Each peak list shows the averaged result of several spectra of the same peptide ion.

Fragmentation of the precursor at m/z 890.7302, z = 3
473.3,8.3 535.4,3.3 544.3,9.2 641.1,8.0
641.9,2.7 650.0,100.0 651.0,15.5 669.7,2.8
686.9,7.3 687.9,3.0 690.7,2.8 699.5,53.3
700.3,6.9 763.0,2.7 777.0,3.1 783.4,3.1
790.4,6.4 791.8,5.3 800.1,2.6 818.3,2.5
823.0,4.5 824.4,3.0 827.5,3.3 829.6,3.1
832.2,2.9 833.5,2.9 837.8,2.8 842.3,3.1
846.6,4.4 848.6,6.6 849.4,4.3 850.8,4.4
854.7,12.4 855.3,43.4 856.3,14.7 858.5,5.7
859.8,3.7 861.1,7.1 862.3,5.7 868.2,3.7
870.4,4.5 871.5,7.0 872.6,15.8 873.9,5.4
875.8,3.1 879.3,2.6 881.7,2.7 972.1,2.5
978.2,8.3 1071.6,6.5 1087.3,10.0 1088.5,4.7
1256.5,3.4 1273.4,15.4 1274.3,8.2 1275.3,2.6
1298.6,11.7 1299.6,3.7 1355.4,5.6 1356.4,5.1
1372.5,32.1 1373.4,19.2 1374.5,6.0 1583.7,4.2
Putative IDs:
1) SLSLEGEEENGQVPNPEASDDPNSR | 90%
Chemical formula: C107H168N32O48; Theoretical neutral mass: 2669.1689 Da; Bond coverage: 7 of 24; Residues the ladder does not order: S1-E7, E8-N10, G11-Q12, P14-N15, P16-A18, S19-D21, P22-R25
Peak identities: 473.3 y4 | 544.3 y10++ | 641.1 y12-H2O++ or y12-NH3++ | 650.0 y12++ | 686.9 b13++ | 699.5 y13++ | 790.4 y7 | 791.8 y15++ | 978.2 y18++ | 1087.3 y10 | 1273.4 b12 | 1274.3 b12 M+1 | 1298.6 y12 | 1299.6 y12 M+1 | 1372.5 b13 | 1373.4 b13 M+1 | 1583.7 b15

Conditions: Derived from Rattus norvegicus. Fragment ions were generated by CID. Fragments were measured at unit resolution, so match them within 0.5 m/z.